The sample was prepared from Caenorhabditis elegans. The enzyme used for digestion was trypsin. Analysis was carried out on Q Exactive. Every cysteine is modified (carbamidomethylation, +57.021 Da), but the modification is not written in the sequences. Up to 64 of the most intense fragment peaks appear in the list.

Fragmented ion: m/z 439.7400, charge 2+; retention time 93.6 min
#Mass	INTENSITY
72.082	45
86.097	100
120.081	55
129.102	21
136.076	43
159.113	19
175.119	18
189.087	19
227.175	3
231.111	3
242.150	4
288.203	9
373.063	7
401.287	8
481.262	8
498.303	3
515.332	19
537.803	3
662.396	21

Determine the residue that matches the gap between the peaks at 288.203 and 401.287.
The two peaks differ by 113.084; this matches leucine or isoleucine (L/I), residue mass 113.084.

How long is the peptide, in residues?
Residues: 7.

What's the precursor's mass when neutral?
Using (m/z − 1.00728) × 2, the mass is 877.465 Da.

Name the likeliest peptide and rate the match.
* DTFNLLR | secure

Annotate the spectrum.
86.097 -> immonium L/I, 120.081 -> immonium F, 175.119 -> y1, 189.087 -> a2, 227.175 -> internal LL, 288.203 -> y2, 401.287 -> y3, 498.303 -> y4-NH3, 515.332 -> y4, 662.396 -> y5